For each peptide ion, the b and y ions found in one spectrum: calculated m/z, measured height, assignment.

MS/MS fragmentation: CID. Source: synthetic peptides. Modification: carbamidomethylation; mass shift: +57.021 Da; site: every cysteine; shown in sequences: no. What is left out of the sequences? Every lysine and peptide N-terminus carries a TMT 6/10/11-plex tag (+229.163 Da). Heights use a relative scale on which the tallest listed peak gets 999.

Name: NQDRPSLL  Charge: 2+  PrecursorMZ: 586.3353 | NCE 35
(245.186, 90) = y2
(332.218, 10) = y3
(344.213, 370) = b1
(350.703, 10) = y6(2+)
(372.204, 869) = b4(2+)
(420.730, 40) = b5(2+)
(429.271, 440) = y4
(464.246, 360) = b6(2+)
(472.272, 999) = b2
(520.788, 699) = b7(2+)
(587.299, 20) = b3
(700.399, 190) = y6
(743.400, 410) = b4
(828.457, 250) = y7
(927.485, 30) = b6
(1040.569, 20) = b7

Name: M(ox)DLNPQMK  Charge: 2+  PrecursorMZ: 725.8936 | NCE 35
(366.717, 20) = y4(2+)
(376.276, 300) = y1
(377.206, 110) = b1
(492.233, 490) = b2
(507.316, 300) = y2
(537.794, 10) = y7(2+)
(605.317, 240) = b3
(635.375, 50) = y3
(719.360, 210) = b4
(732.428, 899) = y4
(816.412, 20) = b5
(846.471, 450) = y5
(944.471, 90) = b6
(959.555, 999) = y6
(1074.582, 230) = y7
(1075.511, 280) = b7

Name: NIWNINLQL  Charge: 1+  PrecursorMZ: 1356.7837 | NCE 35
(457.297, 130) = b2
(643.377, 210) = b3
(757.419, 599) = b4
(870.503, 729) = b5
(900.494, 10) = y7
(984.546, 699) = b6
(1097.630, 969) = b7
(1225.689, 999) = b8

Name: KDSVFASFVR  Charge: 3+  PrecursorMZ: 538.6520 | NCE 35
(175.119, 70) = y1
(294.218, 40) = b1(2+)
(351.731, 999) = b2(2+)
(395.247, 140) = b3(2+)
(421.256, 10) = y3
(444.781, 110) = b4(2+)
(508.288, 50) = y4
(518.316, 170) = b5(2+)
(553.834, 130) = b6(2+)
(579.325, 70) = y5
(597.350, 230) = b7(2+)
(670.884, 310) = b8(2+)
(720.419, 250) = b9(2+)
(726.393, 130) = y6
(825.462, 40) = y7
(912.494, 260) = y8
(1027.521, 20) = y9

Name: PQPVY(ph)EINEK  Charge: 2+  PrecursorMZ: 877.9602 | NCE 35
(376.276, 280) = y1
(455.282, 709) = b2
(505.318, 150) = y2
(552.334, 20) = b3
(602.297, 30) = y7(2+)
(619.361, 210) = y3
(650.823, 40) = y8(2+)
(651.403, 130) = b4
(714.852, 10) = y9(2+)
(732.445, 160) = y4
(861.488, 110) = y5
(894.432, 40) = b5
(1023.475, 150) = b6
(1104.518, 120) = y6
(1136.559, 170) = b7
(1203.586, 80) = y7
(1250.602, 170) = b8
(1300.639, 999) = y8
(1379.645, 260) = b9
(1428.697, 40) = y9

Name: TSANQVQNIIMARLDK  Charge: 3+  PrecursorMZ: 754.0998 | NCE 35
(331.218, 82) = b1
(376.276, 571) = y1
(380.748, 20) = y4(2+)
(416.266, 61) = y5(2+)
(418.250, 82) = b2
(481.786, 20) = y6(2+)
(489.287, 112) = b3
(491.303, 112) = y2
(538.328, 51) = y7(2+)
(594.870, 112) = y8(2+)
(603.330, 153) = b4
(604.387, 194) = y3
(651.892, 51) = y9(2+)
(715.921, 82) = y10(2+)
(731.389, 194) = b5
(760.488, 41) = y4
(765.455, 112) = y11(2+)
(828.956, 173) = b13(2+)
(829.485, 61) = y12(2+)
(830.457, 275) = b6
(831.525, 194) = y5
(885.498, 31) = b14(2+)
(886.506, 102) = y13(2+)
(922.025, 265) = y14(2+)
(943.012, 999) = b15(2+)
(958.516, 102) = b7
(962.565, 82) = y6
(965.541, 306) = y15(2+)
(1072.558, 92) = b8
(1075.650, 92) = y7
(1185.642, 51) = b9
(1188.734, 31) = y8
(1298.727, 31) = b10
(1302.776, 31) = y9
(1429.767, 10) = b11
(1430.835, 41) = y10
(1500.804, 10) = b12
(1656.905, 10) = b13

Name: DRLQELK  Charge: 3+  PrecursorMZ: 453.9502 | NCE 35
(245.184, 40) = y2(2+)
(251.153, 230) = b2(2+)
(307.695, 90) = b3(2+)
(309.705, 10) = y3(2+)
(345.197, 190) = b1
(371.724, 110) = b4(2+)
(373.734, 80) = y4(2+)
(376.276, 999) = y1
(430.276, 20) = y5(2+)
(436.245, 599) = b5(2+)
(489.360, 869) = y2
(492.787, 150) = b6(2+)
(508.327, 380) = y6(2+)
(614.382, 110) = b3
(618.402, 380) = y3
(742.441, 10) = b4
(746.461, 50) = y4
(859.545, 50) = y5
(871.484, 30) = b5
(984.568, 20) = b6

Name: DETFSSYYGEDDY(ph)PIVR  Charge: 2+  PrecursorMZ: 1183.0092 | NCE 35
(345.197, 70) = b1
(474.240, 160) = b2
(484.324, 140) = y4
(543.729, 10) = y8(2+)
(572.240, 20) = y9(2+)
(575.287, 130) = b3
(653.771, 10) = y10(2+)
(722.356, 200) = b4
(727.354, 999) = y5
(735.303, 20) = y11(2+)
(778.819, 10) = y12(2+)
(809.388, 200) = b5
(822.335, 20) = y13(2+)
(842.381, 519) = y6
(895.869, 10) = y14(2+)
(896.420, 140) = b6
(946.393, 20) = y15(2+)
(957.408, 220) = y7
(1010.914, 100) = y16(2+)
(1059.483, 240) = b7
(1086.450, 50) = y8
(1143.472, 989) = y9
(1222.547, 310) = b8
(1279.568, 110) = b9
(1306.535, 240) = y10
(1408.611, 210) = b10
(1469.599, 140) = y11
(1523.638, 490) = b11
(1556.630, 160) = y12
(1638.665, 839) = b12
(1643.662, 150) = y13
(1790.731, 80) = y14
(1881.694, 90) = b13
(1891.779, 90) = y15

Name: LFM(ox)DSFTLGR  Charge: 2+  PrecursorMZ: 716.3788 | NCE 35
(343.254, 190) = b1
(345.224, 20) = y3
(446.272, 20) = y4
(490.323, 90) = b2
(545.255, 10) = y9(2+)
(593.341, 30) = y5
(637.358, 40) = b3
(680.373, 999) = y6
(752.385, 480) = b4
(795.400, 60) = y7
(839.417, 40) = b5
(942.435, 40) = y8
(986.485, 50) = b6
(1087.533, 60) = b7
(1089.503, 130) = y9
(1200.617, 30) = b8
(1257.639, 40) = b9

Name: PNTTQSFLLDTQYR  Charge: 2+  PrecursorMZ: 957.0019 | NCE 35
(338.182, 20) = y2
(441.266, 70) = b2
(466.241, 20) = y3
(542.314, 70) = b3
(567.289, 999) = y4
(643.361, 90) = b4
(682.315, 120) = y5
(771.420, 140) = b5
(795.400, 100) = y6
(858.452, 150) = b6
(908.484, 110) = y7
(1005.520, 190) = b7
(1055.552, 90) = y8
(1118.604, 270) = b8
(1142.584, 160) = y9
(1231.688, 210) = b9
(1270.643, 90) = y10
(1346.715, 919) = b10
(1371.690, 110) = y11
(1447.763, 30) = b11
(1472.738, 60) = y12
(1575.822, 40) = b12
(1586.781, 40) = y13
(1738.885, 70) = b13

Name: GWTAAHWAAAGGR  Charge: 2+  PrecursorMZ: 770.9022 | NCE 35
(287.192, 405) = b1
(289.162, 54) = y3
(344.680, 54) = y7(2+)
(360.199, 81) = y4
(413.209, 81) = y8(2+)
(427.230, 351) = b6(2+)
(431.236, 135) = y5
(473.271, 297) = b2
(484.246, 27) = y10(2+)
(502.273, 297) = y6
(520.269, 324) = b7(2+)
(555.788, 756) = b8(2+)
(574.319, 378) = b3
(591.306, 540) = b9(2+)
(626.825, 216) = b10(2+)
(627.810, 216) = y12(2+)
(645.356, 648) = b4
(655.336, 135) = b11(2+)
(683.846, 189) = b12(2+)
(688.353, 702) = y7
(716.393, 999) = b5
(825.411, 783) = y8
(853.452, 594) = b6
(896.449, 540) = y9
(967.486, 540) = y10
(1039.531, 243) = b7
(1068.533, 810) = y11
(1110.568, 243) = b8
(1181.605, 135) = b9
(1252.642, 135) = b10
(1254.613, 216) = y12
(1309.664, 54) = b11
(1366.685, 216) = b12